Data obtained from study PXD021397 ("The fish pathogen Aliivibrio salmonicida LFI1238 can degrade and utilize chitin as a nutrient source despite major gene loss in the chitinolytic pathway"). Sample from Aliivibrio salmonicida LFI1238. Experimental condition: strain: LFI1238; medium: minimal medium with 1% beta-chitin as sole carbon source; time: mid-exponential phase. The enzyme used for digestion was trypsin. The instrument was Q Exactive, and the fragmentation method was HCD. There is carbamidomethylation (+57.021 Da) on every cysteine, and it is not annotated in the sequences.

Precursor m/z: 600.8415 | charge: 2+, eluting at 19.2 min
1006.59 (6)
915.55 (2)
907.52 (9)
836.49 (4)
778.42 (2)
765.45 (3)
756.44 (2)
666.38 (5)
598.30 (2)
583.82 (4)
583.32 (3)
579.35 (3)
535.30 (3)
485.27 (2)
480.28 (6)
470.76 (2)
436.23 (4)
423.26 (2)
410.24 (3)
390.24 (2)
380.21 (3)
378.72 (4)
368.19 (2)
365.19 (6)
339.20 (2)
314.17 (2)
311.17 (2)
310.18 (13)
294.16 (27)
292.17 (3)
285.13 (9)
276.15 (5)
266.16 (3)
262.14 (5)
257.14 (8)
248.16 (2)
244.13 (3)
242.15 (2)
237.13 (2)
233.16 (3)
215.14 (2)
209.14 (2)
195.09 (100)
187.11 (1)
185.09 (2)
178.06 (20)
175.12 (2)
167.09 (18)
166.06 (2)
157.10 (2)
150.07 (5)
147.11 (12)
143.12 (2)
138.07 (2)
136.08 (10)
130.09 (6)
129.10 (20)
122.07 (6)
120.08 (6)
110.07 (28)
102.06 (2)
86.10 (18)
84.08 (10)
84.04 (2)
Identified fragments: immonium K-NH3 84.08 | immonium L/I 86.10 | immonium H 110.07 | y(1)-H2O+ 129.10 | y(1)-NH3+ 130.09 | immonium Y 136.08 | y(1)+ 147.11 | int VG 157.10 | a(2)+ 167.09 | int VS 187.11 | b(2)+ 195.09 | int HV-CO 209.14 | int HV 237.13 | int VAA 242.15 | int SVG 244.13 | a(3)+ 266.16 | b(3)-H2O+ 276.15 | y(2)-H2O+ 292.17 | b(3)+ 294.16 | y(2)+ 310.18 | b(4)+ 365.19 | y(8)-NH3++ 410.24 | y(3)+ 423.26 | b(5)+ 436.23 | y(4)+ 480.28 | b(6)+ 535.30 | y(5)+ 579.35 | y(6)+ 666.38 | y(7)+ 765.45 | b(9)+ 778.42 | y(8)+ 836.49 | y(9)+ 907.52 | y(10)+ 1006.59
Interpretation: GHVAAVSVGIYK (prob. 0.99)
PTMs: none
Cleavages seen: 10 of 11
Observed mass: 1199.668 Da